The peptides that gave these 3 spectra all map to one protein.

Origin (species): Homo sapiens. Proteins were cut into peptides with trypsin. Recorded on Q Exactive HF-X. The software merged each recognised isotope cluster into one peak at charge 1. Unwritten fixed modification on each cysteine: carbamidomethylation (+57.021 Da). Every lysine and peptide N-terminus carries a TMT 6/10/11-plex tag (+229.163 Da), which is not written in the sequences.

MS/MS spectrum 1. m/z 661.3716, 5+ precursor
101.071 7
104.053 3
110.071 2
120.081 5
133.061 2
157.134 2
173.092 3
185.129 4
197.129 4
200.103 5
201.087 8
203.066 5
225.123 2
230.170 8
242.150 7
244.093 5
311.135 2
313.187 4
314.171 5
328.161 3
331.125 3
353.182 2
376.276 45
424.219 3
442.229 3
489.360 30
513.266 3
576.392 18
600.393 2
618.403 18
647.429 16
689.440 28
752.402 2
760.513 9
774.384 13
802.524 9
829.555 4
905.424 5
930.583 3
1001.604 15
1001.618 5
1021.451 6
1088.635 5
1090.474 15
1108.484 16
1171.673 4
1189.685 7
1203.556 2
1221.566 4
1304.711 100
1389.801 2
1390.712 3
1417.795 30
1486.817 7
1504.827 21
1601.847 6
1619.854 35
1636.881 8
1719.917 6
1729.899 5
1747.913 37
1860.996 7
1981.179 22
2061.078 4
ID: KLEGDSTDLSDQIAELQAQIAELK
Confidence in the match: confident, 99%
Alternative assignments: n/a
Marked peaks: 376.276: y1, 489.360: y2, 618.403: y3, 689.440: y4, 802.524: y5, 930.583: y6, 1001.618: y7, 829.555: b3, 1001.604: b5, 1088.635: b6, 1189.685: b7, 1304.711: b8, 1417.795: b9, 1504.827: b10, 1619.854: b11, 1747.913: b12, 1860.996: b13, 2061.078: b15, 600.393: y3-18, 1171.673: b7-18, 1486.817: b10-18, 1601.847: b11-18, 1729.899: b12-18, 1389.801: a9, 1719.917: a12, 157.134: internal IA-28, 173.092: internal AE-28, 185.129: internal IA, 200.103: internal QA, 201.087: internal AE, 203.066: internal DS, 242.150: internal QI, 244.093: internal DQ, 313.187: internal QIA, 314.171: internal IAE, 328.161: internal QAQ, 331.125: internal SDQ, 442.229: internal QIAE, 101.071: imm. Q, 230.170: cleaved tag

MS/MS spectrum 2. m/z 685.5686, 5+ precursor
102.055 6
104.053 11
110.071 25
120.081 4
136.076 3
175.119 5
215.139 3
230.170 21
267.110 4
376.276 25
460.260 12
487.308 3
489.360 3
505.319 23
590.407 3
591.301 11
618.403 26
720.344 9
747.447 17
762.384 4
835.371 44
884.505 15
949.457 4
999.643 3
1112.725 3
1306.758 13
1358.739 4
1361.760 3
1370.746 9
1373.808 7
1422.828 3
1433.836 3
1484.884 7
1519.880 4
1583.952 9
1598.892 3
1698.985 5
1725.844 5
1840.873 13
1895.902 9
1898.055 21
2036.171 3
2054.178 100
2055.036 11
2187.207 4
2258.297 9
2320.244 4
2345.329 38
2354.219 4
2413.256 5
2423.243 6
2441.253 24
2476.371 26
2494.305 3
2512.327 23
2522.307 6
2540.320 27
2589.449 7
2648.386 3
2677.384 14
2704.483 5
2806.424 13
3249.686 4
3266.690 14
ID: TEMEDLMSSKDDVGKSVHELEK
Confidence in the match: confident, 99%
Alternative assignments: n/a
Marked peaks: 376.276: y1, 505.319: y2, 618.403: y3, 747.447: y4, 884.505: y5, 1484.884: y9, 1583.952: y10, 1698.985: y11, 2258.297: y14, 2345.329: y15, 2476.371: y16, 2589.449: y17, 2704.483: y18, 460.260: b2, 591.301: b3, 720.344: b4, 835.371: b5, 1725.844: b11, 1840.873: b12, 2354.219: b15, 2441.253: b16, 2540.320: b17, 2677.384: b18, 2806.424: b19, 487.308: y2-18, 2423.243: b16-18, 2522.307: b17-18, 2413.256: a16, 2512.327: a17, 267.110: internal HE, 102.055: imm. E, 104.053: imm. M, 110.071: imm. H, 230.170: cleaved tag

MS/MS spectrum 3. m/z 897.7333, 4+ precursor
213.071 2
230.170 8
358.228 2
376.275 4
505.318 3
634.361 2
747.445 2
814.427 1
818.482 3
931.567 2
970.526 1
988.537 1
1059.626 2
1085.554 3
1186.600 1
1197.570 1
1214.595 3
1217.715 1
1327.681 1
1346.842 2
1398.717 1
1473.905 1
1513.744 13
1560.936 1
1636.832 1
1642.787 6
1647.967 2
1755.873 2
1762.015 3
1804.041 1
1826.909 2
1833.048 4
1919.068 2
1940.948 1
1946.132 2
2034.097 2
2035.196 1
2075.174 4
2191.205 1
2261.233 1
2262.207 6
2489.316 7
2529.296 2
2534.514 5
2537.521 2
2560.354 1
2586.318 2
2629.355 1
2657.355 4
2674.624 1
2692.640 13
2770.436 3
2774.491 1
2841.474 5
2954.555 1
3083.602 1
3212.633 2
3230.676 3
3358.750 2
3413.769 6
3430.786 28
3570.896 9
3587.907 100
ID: QAQQERDELADEIANSSGKGALALEEK
Confidence in the match: confident, 99%
Alternative assignments: n/a
Marked peaks: 376.275: y1, 505.318: y2, 634.361: y3, 747.445: y4, 818.482: y5, 931.567: y6, 1059.626: y8, 1473.905: y10, 1560.936: y11, 1647.967: y12, 1762.015: y13, 1833.048: y14, 1946.132: y15, 2075.174: y16, 2261.233: y18, 2774.491: y22, 3230.676: y26, 358.228: b1, 814.427: b5, 970.526: b6, 1085.554: b7, 1214.595: b8, 1327.681: b9, 1398.717: b10, 1513.744: b11, 1642.787: b12, 1755.873: b13, 1826.909: b14, 1940.948: b15, 2529.296: b19, 2586.318: b20, 2657.355: b21, 2770.436: b22, 2841.474: b23, 2954.555: b24, 3083.602: b25, 3212.633: b26, 1197.570: b8-17, 1186.600: a8, 2629.355: a21, 3587.907: prec, 230.170: cleaved tag

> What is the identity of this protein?
Myosin-9 (MYH9, P35579).